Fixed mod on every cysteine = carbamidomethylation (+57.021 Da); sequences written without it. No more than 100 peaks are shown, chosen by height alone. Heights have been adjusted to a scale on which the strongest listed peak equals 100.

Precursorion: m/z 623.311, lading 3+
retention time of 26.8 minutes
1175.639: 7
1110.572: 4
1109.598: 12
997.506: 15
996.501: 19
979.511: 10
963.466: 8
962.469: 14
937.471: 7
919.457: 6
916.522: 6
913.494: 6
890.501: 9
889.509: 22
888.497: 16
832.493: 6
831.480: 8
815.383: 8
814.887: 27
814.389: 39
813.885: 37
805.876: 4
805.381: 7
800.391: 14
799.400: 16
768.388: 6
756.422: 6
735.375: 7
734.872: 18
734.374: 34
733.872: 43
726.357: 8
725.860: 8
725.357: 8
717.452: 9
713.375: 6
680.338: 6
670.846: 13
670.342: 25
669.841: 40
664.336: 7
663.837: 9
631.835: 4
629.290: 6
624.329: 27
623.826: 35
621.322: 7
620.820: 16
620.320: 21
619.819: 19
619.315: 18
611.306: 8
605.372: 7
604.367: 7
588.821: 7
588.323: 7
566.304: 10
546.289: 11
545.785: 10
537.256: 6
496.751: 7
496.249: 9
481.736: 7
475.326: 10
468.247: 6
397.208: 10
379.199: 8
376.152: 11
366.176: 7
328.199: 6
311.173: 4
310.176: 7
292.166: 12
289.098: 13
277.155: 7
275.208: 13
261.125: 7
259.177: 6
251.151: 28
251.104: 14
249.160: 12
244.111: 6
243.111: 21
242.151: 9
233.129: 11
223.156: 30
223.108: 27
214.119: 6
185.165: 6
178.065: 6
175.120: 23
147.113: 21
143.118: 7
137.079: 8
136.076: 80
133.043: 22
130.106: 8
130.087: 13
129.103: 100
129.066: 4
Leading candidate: YKSYSPYDM(ox)LESIKK
Estimated confidence: 0.99
Formula: C85H130N18O27S; Cleavages seen: 11 of 14; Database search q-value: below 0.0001; Order not fixed by the main ion series: Y1-K2, D8-M9, S12-I13
Fragment annotation: y1 (147.113) | y2 (275.208) | y4 (475.326) | y5 (604.367) | y6 (717.452) | y8 (979.511) | y10^2 (620.320) | y11^2 (663.837) | b2 (292.166) | b3 (379.199) | b5 (629.290) | b6 (726.357) | y1-H2O (129.103) | y1-NH3 (130.087) | y10-CH4SO (1175.639) | y10-CH4SO^2 (588.323) | y10-H2O^2 (611.306) | y11-CH4SO^2 (631.835) | internal PYD (376.152) | Y immonium (136.076) | y1-H2O 13C (130.106) | Y immonium 13C (137.079) | y10-CH4SO^2 13C (588.821) | y10^2 13C (620.820) | y10^2 13C2 (621.322) | y11^2 13C (664.336)

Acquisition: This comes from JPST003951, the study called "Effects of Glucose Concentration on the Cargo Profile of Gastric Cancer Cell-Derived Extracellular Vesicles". The origin of the sample is Mus musculus. EVs isolated from conditioned media of GAN-KP cells; proteins analysed by LC-MS/MS on a Q Exactive and searched against SwissProt Mus musculus. The sample: strain: GAN-KP gastric cancer cells; material: extracellular vesicles from conditioned medium. Peptides were generated by digestion with trypsin. Run on Q Exactive.